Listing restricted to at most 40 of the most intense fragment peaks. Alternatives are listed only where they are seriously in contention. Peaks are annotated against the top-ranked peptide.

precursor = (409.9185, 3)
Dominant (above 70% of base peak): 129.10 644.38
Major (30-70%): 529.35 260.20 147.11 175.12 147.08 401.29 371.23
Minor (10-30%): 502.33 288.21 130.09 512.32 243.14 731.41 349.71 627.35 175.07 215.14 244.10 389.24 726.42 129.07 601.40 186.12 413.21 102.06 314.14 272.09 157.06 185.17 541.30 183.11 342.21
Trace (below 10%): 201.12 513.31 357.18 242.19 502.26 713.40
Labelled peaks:
y1 +K 147.11
y2 +I 260.20
y3 +E 389.24
y4 +I 502.33
y5 +V 601.40
b2 +GK 186.12
b6 627.35
b7 +V 726.42
y1-H2O 129.10
y1-NH3 130.09
y2-H2O 242.19
y3-H2O 371.23
internal PSE 314.14
internal EVI 342.21
internal PSEV 413.21
imm(E) 102.06
Candidate: GKKPSEVIEIK (confidence 99%)
Theoretical neutral mass: 1226.7234 Da
Share of listed intensity explained: 43%
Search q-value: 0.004
Precursor neutral mass: 1226.734 Da
Residues the ladder does not order: G1-K2, K3-E6

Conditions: Digestion was done with trypsin. Recorded with HCD fragmentation (instrument: Orbitrap Fusion Lumos).